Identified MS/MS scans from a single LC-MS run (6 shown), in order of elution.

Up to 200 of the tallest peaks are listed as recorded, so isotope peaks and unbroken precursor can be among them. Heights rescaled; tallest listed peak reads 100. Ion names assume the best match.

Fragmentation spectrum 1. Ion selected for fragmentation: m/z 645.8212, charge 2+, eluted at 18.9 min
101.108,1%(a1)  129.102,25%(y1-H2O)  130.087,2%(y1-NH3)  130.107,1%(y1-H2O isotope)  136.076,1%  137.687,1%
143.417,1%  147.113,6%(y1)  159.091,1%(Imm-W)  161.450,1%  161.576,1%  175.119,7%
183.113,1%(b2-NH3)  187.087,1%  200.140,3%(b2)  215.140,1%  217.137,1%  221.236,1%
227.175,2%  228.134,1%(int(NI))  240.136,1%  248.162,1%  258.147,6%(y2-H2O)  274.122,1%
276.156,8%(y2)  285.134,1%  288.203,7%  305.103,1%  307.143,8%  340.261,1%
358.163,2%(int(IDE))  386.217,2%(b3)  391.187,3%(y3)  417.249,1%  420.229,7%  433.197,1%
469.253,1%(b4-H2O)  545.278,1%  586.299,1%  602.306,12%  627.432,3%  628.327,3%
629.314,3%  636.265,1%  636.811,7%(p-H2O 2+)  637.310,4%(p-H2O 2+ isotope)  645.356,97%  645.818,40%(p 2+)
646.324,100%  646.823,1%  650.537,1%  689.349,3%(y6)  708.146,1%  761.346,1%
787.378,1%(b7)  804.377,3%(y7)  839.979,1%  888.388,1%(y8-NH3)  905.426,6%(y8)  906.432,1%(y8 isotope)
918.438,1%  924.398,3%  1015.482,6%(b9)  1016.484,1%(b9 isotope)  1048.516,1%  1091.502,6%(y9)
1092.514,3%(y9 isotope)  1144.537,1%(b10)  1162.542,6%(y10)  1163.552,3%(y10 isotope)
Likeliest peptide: KAWTDANIDEK [near certain, 99%]

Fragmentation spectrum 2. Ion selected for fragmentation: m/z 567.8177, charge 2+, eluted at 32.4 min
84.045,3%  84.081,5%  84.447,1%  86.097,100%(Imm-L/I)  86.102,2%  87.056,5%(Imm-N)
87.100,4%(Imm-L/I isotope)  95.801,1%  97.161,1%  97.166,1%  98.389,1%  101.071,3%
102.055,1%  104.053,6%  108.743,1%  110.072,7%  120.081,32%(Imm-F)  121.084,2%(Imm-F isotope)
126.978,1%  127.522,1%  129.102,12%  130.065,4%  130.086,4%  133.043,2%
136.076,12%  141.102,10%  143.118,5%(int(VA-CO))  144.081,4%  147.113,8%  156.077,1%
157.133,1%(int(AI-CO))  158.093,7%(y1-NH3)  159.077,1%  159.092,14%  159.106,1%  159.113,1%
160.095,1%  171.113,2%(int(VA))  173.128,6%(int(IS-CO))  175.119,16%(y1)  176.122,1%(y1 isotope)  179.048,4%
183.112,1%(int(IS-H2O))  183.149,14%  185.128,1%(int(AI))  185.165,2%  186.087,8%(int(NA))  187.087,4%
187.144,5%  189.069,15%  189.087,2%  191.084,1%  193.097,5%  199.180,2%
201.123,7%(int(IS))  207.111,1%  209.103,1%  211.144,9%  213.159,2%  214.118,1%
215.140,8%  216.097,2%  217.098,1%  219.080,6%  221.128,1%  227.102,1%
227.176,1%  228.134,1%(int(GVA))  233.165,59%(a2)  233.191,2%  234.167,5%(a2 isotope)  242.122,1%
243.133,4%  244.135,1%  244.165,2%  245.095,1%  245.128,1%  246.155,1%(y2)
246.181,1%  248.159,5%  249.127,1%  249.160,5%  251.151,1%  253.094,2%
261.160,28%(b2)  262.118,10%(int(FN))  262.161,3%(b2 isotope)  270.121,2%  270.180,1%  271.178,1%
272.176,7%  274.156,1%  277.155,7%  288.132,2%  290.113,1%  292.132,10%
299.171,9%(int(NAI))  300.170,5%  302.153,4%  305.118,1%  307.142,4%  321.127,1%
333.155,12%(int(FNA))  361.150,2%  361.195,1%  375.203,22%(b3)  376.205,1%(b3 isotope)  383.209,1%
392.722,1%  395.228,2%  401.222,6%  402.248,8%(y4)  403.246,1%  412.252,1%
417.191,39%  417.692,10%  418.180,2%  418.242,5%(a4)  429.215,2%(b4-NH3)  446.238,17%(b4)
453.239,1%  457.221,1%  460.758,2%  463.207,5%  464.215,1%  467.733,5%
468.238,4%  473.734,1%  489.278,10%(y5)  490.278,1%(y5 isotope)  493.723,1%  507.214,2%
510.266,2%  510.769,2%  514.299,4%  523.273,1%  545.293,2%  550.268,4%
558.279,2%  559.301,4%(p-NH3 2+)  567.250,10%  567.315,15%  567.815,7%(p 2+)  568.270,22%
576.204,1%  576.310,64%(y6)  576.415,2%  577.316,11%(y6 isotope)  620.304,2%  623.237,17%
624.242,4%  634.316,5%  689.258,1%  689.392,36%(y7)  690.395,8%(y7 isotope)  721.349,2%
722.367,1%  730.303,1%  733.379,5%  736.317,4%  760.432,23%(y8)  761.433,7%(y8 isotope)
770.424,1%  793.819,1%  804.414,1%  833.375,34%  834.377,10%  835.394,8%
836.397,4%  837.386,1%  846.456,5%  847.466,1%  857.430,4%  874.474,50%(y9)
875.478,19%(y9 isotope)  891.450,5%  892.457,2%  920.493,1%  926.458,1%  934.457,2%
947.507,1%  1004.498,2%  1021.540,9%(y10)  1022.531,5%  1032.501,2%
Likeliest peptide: IFNAISSGVAR [near certain, 99%]
Another precursor seems to contribute: MGIPIC(+57.02)GAC(+57.02)R (2+, m/z 567.76): 189.069 -> b2, 302.153 -> b3, 463.207 -> y4, 623.237 -> y5, 833.375 -> y7

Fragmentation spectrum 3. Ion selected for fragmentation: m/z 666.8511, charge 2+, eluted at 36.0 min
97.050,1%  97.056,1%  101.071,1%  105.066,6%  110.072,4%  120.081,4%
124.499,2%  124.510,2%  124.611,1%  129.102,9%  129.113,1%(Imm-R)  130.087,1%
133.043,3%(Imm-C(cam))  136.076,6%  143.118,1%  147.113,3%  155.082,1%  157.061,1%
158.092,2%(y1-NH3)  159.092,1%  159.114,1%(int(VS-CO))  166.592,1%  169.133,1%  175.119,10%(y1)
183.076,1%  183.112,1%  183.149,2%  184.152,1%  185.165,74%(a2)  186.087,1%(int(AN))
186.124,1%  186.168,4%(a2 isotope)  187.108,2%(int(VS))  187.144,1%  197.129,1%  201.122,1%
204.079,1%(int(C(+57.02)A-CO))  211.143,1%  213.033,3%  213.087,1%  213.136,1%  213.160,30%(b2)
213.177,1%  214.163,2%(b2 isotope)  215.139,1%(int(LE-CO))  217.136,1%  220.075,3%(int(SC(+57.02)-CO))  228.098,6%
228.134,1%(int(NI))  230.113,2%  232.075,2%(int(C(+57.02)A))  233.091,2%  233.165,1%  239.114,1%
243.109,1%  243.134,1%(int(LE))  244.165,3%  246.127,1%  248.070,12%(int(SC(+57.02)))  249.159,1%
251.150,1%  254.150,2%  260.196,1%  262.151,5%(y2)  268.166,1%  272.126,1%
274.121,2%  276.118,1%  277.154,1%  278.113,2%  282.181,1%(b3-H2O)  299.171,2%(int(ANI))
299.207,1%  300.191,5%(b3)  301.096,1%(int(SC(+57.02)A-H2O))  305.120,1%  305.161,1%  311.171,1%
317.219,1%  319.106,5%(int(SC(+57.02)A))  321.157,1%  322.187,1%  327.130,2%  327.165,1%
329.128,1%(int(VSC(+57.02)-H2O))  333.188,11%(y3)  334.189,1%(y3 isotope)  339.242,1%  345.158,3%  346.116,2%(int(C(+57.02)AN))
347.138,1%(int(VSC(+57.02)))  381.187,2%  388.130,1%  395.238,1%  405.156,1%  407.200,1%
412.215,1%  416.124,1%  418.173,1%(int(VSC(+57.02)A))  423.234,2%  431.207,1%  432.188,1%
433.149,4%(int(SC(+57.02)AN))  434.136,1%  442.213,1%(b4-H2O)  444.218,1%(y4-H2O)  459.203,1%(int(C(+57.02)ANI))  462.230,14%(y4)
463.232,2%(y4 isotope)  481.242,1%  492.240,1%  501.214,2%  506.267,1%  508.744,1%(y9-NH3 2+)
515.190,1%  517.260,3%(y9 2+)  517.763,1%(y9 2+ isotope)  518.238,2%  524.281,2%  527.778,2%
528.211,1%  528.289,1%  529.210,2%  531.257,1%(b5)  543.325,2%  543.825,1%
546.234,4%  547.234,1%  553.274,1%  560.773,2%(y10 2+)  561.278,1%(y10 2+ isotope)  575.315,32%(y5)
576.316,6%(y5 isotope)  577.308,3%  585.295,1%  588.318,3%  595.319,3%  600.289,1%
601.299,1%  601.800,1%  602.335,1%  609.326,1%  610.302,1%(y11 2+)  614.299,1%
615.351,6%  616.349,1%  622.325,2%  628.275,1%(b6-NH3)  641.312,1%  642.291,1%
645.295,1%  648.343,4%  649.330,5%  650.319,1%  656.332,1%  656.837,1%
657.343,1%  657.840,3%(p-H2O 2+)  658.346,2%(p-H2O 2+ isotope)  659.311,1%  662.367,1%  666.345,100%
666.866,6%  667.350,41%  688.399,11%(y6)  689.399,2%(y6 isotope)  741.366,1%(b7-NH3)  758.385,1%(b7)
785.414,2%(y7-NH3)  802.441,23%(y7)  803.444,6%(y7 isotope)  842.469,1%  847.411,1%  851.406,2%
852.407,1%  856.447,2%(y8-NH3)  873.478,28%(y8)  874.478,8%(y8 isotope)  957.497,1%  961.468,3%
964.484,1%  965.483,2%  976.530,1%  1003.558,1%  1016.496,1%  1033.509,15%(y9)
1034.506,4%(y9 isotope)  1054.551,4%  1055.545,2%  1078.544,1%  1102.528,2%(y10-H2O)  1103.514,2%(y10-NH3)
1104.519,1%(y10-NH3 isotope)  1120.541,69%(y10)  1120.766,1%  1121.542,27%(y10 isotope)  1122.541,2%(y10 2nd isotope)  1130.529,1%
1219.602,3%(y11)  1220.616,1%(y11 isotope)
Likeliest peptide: LVSC(+57.02)ANILEASR [near certain, 99%]

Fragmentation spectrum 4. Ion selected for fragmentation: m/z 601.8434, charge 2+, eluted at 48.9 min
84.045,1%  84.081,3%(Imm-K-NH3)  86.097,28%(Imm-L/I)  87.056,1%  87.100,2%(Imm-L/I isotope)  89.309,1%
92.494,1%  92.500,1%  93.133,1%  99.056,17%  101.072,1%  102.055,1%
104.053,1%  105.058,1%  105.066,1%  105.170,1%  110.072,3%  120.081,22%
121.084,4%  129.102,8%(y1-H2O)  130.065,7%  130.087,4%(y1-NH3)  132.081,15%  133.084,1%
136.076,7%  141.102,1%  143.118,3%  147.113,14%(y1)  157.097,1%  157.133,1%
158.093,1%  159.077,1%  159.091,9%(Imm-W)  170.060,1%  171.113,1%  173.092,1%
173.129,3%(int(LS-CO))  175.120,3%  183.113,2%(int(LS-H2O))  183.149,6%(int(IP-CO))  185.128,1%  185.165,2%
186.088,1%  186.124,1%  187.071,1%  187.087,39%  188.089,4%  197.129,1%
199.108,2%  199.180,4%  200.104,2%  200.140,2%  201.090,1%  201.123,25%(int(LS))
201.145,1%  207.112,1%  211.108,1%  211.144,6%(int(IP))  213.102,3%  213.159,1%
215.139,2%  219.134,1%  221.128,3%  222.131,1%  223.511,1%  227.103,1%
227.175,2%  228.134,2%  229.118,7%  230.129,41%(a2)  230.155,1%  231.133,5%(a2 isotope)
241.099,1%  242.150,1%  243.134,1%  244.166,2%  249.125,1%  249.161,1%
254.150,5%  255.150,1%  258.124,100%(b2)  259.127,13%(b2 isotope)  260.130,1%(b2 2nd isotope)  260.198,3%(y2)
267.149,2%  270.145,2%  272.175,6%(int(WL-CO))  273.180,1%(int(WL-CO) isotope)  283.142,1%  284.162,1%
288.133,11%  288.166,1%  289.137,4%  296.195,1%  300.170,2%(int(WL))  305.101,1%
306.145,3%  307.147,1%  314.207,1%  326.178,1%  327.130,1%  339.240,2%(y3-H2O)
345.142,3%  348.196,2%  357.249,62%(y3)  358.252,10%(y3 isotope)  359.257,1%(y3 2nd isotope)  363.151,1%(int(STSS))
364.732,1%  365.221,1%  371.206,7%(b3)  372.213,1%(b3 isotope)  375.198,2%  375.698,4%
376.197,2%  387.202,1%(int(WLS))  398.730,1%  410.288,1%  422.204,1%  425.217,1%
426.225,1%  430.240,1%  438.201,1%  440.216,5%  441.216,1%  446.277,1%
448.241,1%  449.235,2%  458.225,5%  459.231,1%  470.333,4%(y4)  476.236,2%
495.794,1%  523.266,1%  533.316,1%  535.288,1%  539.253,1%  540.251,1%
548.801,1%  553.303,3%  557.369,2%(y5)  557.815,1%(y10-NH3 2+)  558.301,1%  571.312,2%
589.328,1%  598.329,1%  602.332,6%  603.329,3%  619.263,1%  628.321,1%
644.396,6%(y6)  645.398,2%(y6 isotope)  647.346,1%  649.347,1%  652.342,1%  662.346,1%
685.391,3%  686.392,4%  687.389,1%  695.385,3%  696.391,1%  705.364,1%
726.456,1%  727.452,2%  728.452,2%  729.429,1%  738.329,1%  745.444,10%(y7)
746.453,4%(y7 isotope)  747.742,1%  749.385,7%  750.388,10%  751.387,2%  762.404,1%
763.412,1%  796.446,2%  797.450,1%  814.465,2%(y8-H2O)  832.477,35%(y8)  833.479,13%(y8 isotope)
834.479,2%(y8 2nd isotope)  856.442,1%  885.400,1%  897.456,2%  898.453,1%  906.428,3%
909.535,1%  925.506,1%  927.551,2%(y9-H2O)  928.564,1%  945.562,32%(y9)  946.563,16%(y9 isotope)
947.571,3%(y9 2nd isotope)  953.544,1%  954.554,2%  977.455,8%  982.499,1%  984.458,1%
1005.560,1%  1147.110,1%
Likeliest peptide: AWLSTSSIPIK [near certain, 99%]

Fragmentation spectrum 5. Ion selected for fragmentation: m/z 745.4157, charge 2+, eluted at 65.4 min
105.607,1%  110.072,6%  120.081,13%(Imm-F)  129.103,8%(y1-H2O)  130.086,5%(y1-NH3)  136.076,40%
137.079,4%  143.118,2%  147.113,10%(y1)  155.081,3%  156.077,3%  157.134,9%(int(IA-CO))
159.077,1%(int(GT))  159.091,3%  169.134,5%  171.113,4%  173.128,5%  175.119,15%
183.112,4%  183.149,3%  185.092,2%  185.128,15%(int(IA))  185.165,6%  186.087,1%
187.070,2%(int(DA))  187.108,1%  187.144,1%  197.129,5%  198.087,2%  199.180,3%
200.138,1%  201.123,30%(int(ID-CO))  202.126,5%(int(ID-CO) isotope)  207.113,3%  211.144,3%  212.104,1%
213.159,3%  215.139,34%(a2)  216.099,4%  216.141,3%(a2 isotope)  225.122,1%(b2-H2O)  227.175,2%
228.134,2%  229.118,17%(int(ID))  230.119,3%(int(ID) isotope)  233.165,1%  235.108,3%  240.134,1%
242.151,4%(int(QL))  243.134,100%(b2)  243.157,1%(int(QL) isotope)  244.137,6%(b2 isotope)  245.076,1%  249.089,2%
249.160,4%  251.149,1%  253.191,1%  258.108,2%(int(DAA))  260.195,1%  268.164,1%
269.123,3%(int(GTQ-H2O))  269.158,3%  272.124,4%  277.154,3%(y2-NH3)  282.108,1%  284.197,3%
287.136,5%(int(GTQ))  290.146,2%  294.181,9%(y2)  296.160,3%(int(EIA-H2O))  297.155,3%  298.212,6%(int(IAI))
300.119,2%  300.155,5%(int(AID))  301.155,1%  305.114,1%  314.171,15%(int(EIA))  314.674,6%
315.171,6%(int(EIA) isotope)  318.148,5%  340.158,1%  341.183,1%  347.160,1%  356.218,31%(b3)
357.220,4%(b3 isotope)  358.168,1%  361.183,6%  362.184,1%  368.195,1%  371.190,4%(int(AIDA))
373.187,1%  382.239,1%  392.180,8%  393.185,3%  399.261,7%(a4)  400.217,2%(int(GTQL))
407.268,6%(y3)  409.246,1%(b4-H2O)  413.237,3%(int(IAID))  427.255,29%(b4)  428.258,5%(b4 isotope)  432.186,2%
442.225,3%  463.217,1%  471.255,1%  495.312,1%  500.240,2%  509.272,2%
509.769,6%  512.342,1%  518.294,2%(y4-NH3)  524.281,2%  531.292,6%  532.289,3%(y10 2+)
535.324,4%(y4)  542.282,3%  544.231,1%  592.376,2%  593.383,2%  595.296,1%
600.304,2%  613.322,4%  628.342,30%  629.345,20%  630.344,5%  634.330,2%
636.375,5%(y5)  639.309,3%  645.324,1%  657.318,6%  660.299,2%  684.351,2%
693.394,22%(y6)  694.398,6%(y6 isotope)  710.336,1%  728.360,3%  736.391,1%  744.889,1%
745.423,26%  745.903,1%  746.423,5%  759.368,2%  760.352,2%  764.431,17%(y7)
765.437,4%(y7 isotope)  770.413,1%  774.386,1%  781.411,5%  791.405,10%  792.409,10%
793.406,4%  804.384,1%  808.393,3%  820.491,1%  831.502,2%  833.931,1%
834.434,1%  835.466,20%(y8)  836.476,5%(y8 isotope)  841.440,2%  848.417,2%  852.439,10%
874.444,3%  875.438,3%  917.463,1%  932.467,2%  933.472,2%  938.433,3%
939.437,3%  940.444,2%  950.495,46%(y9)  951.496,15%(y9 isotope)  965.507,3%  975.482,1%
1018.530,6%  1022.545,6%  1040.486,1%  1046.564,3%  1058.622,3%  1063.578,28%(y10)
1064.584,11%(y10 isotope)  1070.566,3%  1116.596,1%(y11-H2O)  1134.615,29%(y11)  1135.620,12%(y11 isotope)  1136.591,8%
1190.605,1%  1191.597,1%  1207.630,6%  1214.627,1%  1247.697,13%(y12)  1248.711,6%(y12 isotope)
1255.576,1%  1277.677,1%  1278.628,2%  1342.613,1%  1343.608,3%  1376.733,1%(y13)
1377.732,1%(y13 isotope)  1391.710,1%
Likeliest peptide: IEIAIDAAGTQLFK [near certain, 99%]

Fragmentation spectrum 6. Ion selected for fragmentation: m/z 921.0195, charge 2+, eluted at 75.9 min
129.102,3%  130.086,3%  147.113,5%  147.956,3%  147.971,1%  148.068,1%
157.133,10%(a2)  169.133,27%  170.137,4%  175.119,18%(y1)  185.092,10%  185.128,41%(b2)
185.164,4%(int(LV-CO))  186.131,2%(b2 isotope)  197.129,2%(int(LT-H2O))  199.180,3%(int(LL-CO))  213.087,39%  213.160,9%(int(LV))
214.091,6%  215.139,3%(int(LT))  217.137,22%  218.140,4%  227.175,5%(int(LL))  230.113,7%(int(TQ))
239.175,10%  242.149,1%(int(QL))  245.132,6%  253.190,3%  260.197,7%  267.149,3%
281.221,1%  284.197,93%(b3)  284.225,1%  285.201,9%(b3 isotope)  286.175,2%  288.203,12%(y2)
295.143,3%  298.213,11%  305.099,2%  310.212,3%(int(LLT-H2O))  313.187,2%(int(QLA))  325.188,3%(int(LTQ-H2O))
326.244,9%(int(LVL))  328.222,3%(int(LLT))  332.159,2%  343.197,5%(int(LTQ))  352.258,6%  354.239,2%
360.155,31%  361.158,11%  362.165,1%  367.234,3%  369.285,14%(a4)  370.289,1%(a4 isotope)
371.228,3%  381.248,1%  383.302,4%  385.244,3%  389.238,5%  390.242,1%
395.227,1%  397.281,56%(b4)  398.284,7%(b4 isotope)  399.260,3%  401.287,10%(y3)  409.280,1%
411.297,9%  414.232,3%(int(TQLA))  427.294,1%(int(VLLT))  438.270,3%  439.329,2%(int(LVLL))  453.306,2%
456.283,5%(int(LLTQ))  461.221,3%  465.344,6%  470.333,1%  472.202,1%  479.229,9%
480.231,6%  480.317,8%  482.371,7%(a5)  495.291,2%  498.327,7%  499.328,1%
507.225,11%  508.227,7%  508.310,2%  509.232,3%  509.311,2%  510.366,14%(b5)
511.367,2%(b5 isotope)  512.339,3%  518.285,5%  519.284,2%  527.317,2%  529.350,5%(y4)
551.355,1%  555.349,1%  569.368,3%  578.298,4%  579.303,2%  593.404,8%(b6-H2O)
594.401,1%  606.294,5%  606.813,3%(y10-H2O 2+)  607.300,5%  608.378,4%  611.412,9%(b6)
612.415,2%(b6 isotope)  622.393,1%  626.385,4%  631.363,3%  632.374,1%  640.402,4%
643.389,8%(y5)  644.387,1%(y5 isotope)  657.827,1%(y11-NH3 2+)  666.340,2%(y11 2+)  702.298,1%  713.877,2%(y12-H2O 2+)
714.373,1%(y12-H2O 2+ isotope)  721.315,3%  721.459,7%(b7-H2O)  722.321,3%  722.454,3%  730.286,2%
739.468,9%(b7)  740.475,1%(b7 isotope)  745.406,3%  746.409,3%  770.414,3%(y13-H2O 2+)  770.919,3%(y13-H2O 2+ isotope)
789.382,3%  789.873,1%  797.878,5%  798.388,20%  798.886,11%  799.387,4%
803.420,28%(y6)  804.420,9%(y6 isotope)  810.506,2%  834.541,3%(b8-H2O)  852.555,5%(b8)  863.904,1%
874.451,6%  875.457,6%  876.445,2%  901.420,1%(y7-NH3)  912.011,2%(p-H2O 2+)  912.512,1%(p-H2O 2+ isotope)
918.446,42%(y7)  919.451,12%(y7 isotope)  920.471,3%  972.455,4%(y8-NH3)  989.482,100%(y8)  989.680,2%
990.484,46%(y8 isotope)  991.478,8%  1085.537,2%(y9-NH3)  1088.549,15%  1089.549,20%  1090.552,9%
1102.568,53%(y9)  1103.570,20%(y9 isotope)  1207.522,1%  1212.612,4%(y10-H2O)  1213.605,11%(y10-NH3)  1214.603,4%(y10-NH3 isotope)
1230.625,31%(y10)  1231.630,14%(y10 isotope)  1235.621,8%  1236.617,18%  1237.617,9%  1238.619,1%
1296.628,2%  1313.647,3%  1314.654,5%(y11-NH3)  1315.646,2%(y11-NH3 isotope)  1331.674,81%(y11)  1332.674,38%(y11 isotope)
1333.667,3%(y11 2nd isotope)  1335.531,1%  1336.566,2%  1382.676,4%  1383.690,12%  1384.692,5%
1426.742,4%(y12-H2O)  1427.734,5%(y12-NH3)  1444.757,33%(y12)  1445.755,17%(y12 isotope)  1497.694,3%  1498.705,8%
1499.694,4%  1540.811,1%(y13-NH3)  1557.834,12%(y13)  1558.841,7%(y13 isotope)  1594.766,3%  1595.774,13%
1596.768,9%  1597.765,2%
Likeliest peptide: ALVLLTQLADC(+57.02)NQLLR [near certain, 99%]
Another precursor seems to contribute: LMPDFFVDENLEEIK (2+, m/z 919.95): 147.113 -> y1, 245.132 -> b2, 260.197 -> y2, 389.238 -> y3, 518.285 -> y4, 631.363 -> y5, 745.406 -> y6, 874.451 -> y7, 1088.549 -> y9, 1235.621 -> y10, 1382.676 -> y11, 1594.766 -> y13

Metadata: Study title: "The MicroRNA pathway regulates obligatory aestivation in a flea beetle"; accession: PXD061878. Sample species: Psylliodes chrysocephalus. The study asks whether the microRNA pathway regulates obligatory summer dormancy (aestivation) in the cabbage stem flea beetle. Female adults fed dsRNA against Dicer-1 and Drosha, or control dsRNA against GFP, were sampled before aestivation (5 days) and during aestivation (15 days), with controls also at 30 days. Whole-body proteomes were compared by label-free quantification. Sample details: material: whole body, adult females (pool of 4). The proteins underwent trypsin digestion. Acquired on Q Exactive with HCD.